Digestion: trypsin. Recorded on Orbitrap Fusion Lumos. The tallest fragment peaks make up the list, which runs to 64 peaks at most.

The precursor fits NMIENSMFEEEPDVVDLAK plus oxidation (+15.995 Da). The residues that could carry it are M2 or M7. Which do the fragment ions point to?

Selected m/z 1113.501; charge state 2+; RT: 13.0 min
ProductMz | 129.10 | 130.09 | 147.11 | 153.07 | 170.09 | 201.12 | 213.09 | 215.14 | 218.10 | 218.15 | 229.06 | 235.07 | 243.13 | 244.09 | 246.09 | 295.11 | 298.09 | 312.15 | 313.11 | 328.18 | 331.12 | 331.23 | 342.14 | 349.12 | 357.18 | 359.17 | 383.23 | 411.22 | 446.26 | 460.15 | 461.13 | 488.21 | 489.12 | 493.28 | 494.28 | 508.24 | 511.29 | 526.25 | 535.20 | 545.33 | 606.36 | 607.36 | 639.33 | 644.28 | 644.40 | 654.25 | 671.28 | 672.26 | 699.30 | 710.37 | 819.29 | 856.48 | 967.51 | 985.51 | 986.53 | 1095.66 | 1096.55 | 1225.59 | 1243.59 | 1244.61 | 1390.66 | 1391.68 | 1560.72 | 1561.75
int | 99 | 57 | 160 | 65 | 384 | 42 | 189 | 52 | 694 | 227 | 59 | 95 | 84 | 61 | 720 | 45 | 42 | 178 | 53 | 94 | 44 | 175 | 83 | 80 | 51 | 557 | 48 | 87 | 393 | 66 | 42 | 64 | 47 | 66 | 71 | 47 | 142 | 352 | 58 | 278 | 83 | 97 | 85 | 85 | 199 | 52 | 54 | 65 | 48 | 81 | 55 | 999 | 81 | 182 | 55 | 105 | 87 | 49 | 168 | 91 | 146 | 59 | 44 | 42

The assignment to M7 agrees with b2 at 246.09, b3 at 359.17 and b4 at 488.21, while the assignment to M2 does not. Site assignment: M7 (NMIENSM(ox)FEEEPDVVDLAK).

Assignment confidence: very strong
Assigned peaks: 129.10 y1-H2O, 130.09 y1-NH3, 147.11 y1, 201.12 y2-NH3, 213.09 PD internal, 215.14 IE-CO internal, 218.10 a2, 218.15 y2, 229.06 b2-NH3, 235.07 SM(ox) internal, 243.13 IE internal, 244.09 EN internal, 246.09 b2, 312.15 PDV internal, 313.11 ENS-H2O internal, 328.18 VDL internal, 331.12 ENS internal, 331.23 y3, 342.14 b3-NH3, 349.12 NSM(ox) internal, 357.18 IEN internal, 359.17 b3, 411.22 PDVV internal, 446.26 y4, 488.21 b4, 526.25 PDVVD internal, 535.20 FEEE internal, 545.33 y5, 639.33 PDVVDL internal, 644.40 y6, 671.28 b6-H2O, 672.26 b6-NH3, 819.29 b7-NH3, 856.48 y8, 967.51 y9-H2O, 985.51 y9, 1096.55 y10-H2O, 1225.59 y11-H2O, 1243.59 y11, 1390.66 y12